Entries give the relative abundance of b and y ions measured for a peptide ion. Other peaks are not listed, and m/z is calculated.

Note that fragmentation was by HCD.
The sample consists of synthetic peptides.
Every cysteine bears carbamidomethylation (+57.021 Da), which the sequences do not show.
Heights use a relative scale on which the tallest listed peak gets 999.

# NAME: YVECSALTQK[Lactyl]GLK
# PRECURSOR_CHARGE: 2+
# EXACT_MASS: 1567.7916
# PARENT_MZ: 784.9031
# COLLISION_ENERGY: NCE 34
Peak m/z & height & label \\
147.113 & 161 & y1 \\
260.197 & 106 & y2 \\
263.139 & 853 & b2 \\
317.218 & 340 & y3 \\
392.182 & 290 & b3 \\
430.266 & 31 & y7^2 \\
517.334 & 561 & y4 \\
645.393 & 293 & y5 \\
746.441 & 999 & y6 \\
859.525 & 705 & y7 \\
930.562 & 568 & y8 \\
1017.594 & 844 & y9 \\
END

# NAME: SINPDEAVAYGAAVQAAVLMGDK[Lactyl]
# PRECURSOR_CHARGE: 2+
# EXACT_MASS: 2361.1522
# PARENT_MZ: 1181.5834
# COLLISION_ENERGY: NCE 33
Peak m/z & height & label \\
201.123 & 764 & b2 \\
315.166 & 999 & b3 \\
527.246 & 134 & b5 \\
656.289 & 279 & b6 \\
727.326 & 457 & b7 \\
733.371 & 162 & y14^2 \\
826.394 & 220 & b8 \\
897.431 & 160 & b9 \\
END

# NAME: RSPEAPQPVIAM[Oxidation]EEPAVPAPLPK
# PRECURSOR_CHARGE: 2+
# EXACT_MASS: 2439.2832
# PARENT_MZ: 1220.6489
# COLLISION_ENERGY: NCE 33
Peak m/z & height & label \\
147.113 & 104 & y1 \\
244.140 & 33 & b2 \\
244.166 & 999 & y2 \\
357.250 & 43 & y3 \\
454.302 & 567 & y4 \\
470.236 & 130 & b4 \\
525.340 & 67 & y5 \\
541.273 & 140 & b5 \\
573.817 & 77 & b11^2 \\
622.392 & 816 & y6 \\
711.856 & 27 & b13^2 \\
721.461 & 100 & y7 \\
766.384 & 271 & b7 \\
776.377 & 64 & b14^2 \\
860.422 & 30 & b16^2 \\
889.551 & 150 & y9 \\
962.505 & 120 & b9 \\
1075.589 & 187 & b10 \\
1146.627 & 135 & b11 \\
1147.636 & 42 & y11 \\
1422.705 & 46 & b13 \\
1551.747 & 159 & b14 \\
1719.837 & 43 & b16 \\
1818.906 & 161 & b17 \\
END

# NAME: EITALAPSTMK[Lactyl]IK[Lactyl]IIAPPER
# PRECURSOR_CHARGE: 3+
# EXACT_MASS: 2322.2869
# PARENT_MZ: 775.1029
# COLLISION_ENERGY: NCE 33
Peak m/z & height & label \\
175.119 & 133 & y1 \\
243.134 & 83 & b2 \\
249.637 & 49 & y4^2 \\
304.162 & 5 & y2 \\
344.182 & 42 & b3 \\
401.214 & 58 & y3 \\
415.219 & 135 & b4 \\
498.267 & 999 & y4 \\
528.303 & 78 & b5 \\
554.840 & 6 & y9^2 \\
569.304 & 434 & y5 \\
599.340 & 85 & b6 \\
682.388 & 471 & y6 \\
783.425 & 12 & b8 \\
795.472 & 336 & y7 \\
862.984 & 19 & y14^2 \\
995.588 & 296 & y8 \\
1108.672 & 195 & y9 \\
1215.629 & 34 & b11 \\
1308.789 & 67 & y10 \\
1328.713 & 24 & b12 \\
1439.829 & 30 & y11 \\
1540.877 & 17 & y12 \\
1627.909 & 13 & y13 \\
1724.962 & 21 & y14 \\
END

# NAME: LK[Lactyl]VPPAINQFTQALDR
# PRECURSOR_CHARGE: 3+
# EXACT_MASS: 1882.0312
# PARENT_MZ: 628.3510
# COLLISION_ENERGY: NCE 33
Peak m/z & height & label \\
175.119 & 621 & y1 \\
255.668 & 29 & b4^2 \\
290.146 & 139 & y2 \\
304.194 & 72 & b5^2 \\
314.207 & 760 & b2 \\
396.255 & 73 & b7^2 \\
403.230 & 154 & y3 \\
413.276 & 511 & b3 \\
474.267 & 323 & y4 \\
510.329 & 85 & b4 \\
517.306 & 41 & b9^2 \\
602.326 & 284 & y5 \\
603.317 & 103 & y10^2 \\
678.419 & 704 & b6 \\
687.362 & 32 & y12^2 \\
703.373 & 999 & y6 \\
735.889 & 169 & y13^2 \\
791.503 & 393 & b7 \\
850.442 & 844 & y7 \\
905.545 & 63 & b8 \\
978.500 & 269 & y8 \\
1092.543 & 330 & y9 \\
1373.717 & 36 & y12 \\
END

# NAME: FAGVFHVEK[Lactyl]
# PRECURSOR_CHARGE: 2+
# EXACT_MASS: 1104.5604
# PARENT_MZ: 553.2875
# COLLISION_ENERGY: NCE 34
Peak m/z & height & label \\
110.071 & 275 & Imm-H \\
219.113 & 579 & b2 \\
276.134 & 396 & b3 \\
348.177 & 174 & y2 \\
366.190 & 99 & y5^2 \\
375.203 & 39 & b4 \\
415.724 & 46 & y6^2 \\
444.235 & 174 & y7^2 \\
447.245 & 240 & y3 \\
479.753 & 162 & y8^2 \\
522.271 & 20 & b5 \\
584.304 & 317 & y4 \\
659.330 & 95 & b6 \\
731.372 & 590 & y5 \\
758.398 & 78 & b7 \\
830.441 & 83 & y6 \\
887.462 & 999 & y7 \\
958.499 & 540 & y8 \\
END

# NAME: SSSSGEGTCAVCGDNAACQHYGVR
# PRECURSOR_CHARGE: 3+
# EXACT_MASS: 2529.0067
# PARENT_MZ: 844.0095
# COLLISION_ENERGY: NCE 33
Peak m/z & height & label \\
175.071 & 417 & b2 \\
175.119 & 612 & y1 \\
262.103 & 69 & b3 \\
274.187 & 57 & y2 \\
316.169 & 46 & y5^2 \\
331.209 & 633 & y3 \\
406.157 & 37 & b5 \\
460.214 & 65 & y7^2 \\
494.272 & 701 & y4 \\
495.732 & 108 & y8^2 \\
531.251 & 40 & y9^2 \\
535.199 & 59 & b6 \\
588.272 & 156 & y10^2 \\
631.331 & 553 & y5 \\
645.786 & 77 & y11^2 \\
674.297 & 266 & y12^2 \\
754.312 & 867 & y13^2 \\
759.390 & 372 & y6 \\
803.846 & 438 & y14^2 \\
839.365 & 389 & y15^2 \\
919.420 & 622 & y7 \\
969.904 & 176 & y17^2 \\
990.457 & 780 & y8 \\
998.415 & 506 & y18^2 \\
1061.495 & 355 & y9 \\
1062.936 & 104 & y19^2 \\
1091.447 & 241 & y20^2 \\
1134.963 & 91 & y21^2 \\
1175.537 & 509 & y10 \\
1178.479 & 85 & y22^2 \\
1290.564 & 175 & y11 \\
1347.586 & 738 & y12 \\
1507.616 & 999 & y13 \\
1606.685 & 233 & y14 \\
1677.722 & 84 & y15 \\
END

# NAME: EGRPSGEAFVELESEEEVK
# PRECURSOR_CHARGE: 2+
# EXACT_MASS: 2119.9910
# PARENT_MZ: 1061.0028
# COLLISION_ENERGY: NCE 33
Peak m/z & height & label \\
147.113 & 659 & y1 \\
246.181 & 712 & y2 \\
343.172 & 300 & b3 \\
375.224 & 173 & y3 \\
504.266 & 294 & y4 \\
580.273 & 367 & b11^2 \\
636.815 & 233 & b12^2 \\
701.336 & 243 & b13^2 \\
713.321 & 206 & b7 \\
720.341 & 153 & y6 \\
784.358 & 170 & b8 \\
849.384 & 178 & y7 \\
931.427 & 408 & b9 \\
962.468 & 205 & y8 \\
996.481 & 292 & y18^2 \\
1030.495 & 470 & b10 \\
1159.538 & 999 & b11 \\
1272.622 & 313 & b12 \\
1401.664 & 533 & b13 \\
1617.739 & 514 & b15 \\
1875.824 & 416 & b17 \\
END

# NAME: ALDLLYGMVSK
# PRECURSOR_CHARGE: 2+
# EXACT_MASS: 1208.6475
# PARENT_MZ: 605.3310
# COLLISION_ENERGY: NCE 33
Peak m/z & height & label \\
147.113 & 217 & y1 \\
185.128 & 449 & b2 \\
234.145 & 361 & y2 \\
300.155 & 999 & b3 \\
333.213 & 236 & y3 \\
399.215 & 26 & y7^2 \\
413.239 & 225 & b4 \\
464.254 & 65 & y4 \\
521.275 & 424 & y5 \\
526.324 & 48 & b5 \\
684.339 & 871 & y6 \\
797.423 & 555 & y7 \\
910.507 & 245 & y8 \\
1025.534 & 582 & y9 \\
1138.618 & 37 & y10 \\
END

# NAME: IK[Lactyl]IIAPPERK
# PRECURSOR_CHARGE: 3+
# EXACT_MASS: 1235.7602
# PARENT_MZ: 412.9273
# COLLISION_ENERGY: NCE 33
Peak m/z & height & label \\
147.113 & 301 & y1 \\
265.158 & 37 & y4^2 \\
303.214 & 87 & y2 \\
313.685 & 248 & y5^2 \\
314.207 & 730 & b2 \\
349.203 & 11 & y6^2 \\
427.292 & 615 & b3 \\
432.257 & 79 & y3 \\
529.309 & 999 & y4 \\
540.376 & 146 & b4 \\
611.413 & 32 & b5 \\
626.362 & 479 & y5 \\
697.399 & 171 & y6 \\
810.483 & 104 & y7 \\
END

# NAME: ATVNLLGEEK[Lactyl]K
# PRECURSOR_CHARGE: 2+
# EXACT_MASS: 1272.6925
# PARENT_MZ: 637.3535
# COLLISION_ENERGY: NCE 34
Peak m/z & height & label \\
147.113 & 290 & y1 \\
173.092 & 249 & b2 \\
272.160 & 108 & b3 \\
347.229 & 394 & y2 \\
386.203 & 146 & b4 \\
476.271 & 150 & y3 \\
499.287 & 140 & b5 \\
605.314 & 89 & y4 \\
612.372 & 23 & b6 \\
662.336 & 999 & y5 \\
775.420 & 840 & y6 \\
888.504 & 331 & y7 \\
1002.547 & 658 & y8 \\
1101.615 & 167 & y9 \\
END

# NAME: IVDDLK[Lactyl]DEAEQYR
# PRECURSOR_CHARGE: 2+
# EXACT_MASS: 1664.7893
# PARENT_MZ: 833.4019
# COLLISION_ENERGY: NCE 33
Peak m/z & height & label \\
175.119 & 238 & y1 \\
213.160 & 303 & b2 \\
328.187 & 99 & b3 \\
338.182 & 121 & y2 \\
443.214 & 302 & b4 \\
466.241 & 186 & y3 \\
555.757 & 35 & y8^2 \\
556.298 & 32 & b5 \\
595.283 & 142 & y4 \\
666.321 & 315 & y5 \\
795.363 & 428 & y6 \\
910.390 & 999 & y7 \\
1110.506 & 849 & y8 \\
1223.590 & 243 & y9 \\
1338.617 & 211 & y10 \\
1453.644 & 676 & y11 \\
1552.713 & 77 & y12 \\
END

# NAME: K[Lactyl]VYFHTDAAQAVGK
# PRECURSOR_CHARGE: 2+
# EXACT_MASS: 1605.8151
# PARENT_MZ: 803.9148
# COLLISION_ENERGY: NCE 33
Peak m/z & height & label \\
147.113 & 276 & y1 \\
204.134 & 999 & y2 \\
300.192 & 586 & b2 \\
303.203 & 350 & y3 \\
374.240 & 235 & y4 \\
463.255 & 487 & b3 \\
499.257 & 256 & y10^2 \\
502.298 & 86 & y5 \\
517.751 & 179 & b8^2 \\
553.269 & 282 & b9^2 \\
572.791 & 112 & y11^2 \\
573.336 & 81 & y6 \\
610.324 & 86 & b4 \\
617.299 & 368 & b10^2 \\
644.373 & 199 & y7 \\
652.817 & 162 & b11^2 \\
654.323 & 237 & y12^2 \\
703.857 & 48 & y13^2 \\
747.382 & 168 & b5 \\
759.400 & 142 & y8 \\
848.430 & 92 & b6 \\
860.447 & 422 & y9 \\
963.457 & 182 & b7 \\
997.506 & 392 & y10 \\
1034.494 & 257 & b8 \\
1105.531 & 625 & b9 \\
1144.575 & 309 & y11 \\
1233.590 & 336 & b10 \\
1304.627 & 472 & b11 \\
1307.638 & 345 & y12 \\
1403.695 & 132 & b12 \\
1406.706 & 79 & y13 \\
END